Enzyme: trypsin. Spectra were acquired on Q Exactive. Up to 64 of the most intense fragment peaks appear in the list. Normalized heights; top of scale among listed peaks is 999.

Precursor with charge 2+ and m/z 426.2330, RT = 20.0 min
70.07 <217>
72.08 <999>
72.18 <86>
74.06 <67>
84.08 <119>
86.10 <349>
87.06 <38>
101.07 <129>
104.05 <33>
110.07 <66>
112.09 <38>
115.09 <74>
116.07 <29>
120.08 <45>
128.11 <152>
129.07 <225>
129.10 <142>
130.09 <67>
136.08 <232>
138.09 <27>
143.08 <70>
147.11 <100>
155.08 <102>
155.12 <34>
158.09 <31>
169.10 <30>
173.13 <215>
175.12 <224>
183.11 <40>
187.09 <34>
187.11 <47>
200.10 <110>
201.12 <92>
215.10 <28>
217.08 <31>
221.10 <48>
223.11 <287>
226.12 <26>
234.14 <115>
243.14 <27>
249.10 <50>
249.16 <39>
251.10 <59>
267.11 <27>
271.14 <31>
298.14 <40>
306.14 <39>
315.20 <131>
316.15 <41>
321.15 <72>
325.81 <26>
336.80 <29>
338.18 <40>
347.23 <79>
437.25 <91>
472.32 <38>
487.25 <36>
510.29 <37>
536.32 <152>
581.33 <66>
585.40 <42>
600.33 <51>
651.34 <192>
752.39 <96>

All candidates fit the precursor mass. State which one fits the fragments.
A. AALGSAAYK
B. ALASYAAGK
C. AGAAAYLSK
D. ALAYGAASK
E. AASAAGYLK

C, that is, AGAAAYLSK. b and y ions matched: 2 for A, 1 for B, 8 for C, 2 for D and 2 for E.

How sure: firm, 98%
Peak identities: 147.11 [y1] | 234.14 [y2] | 347.23 [y3] | 510.29 [y4] | 581.33 [y5] | 129.07 [b2] | 200.10 [b3] | 271.14 [b4] | 129.10 [y1-H2O] | 130.09 [y1-NH3] | 101.07 [a2] | 243.14 [a4] | 306.14 [int AAY] | 84.08 [imm(K-NH3)] | 86.10 [imm(L/I)] | 136.08 [imm(Y)]
Looks chimeric with: VTDVVYR [z=2] - 175.12 [y1] | 201.12 [b2] | 316.15 [b3] | 338.18 [y2] | 437.25 [y3] | 536.32 [y4] | 651.34 [y5] | 752.39 [y6]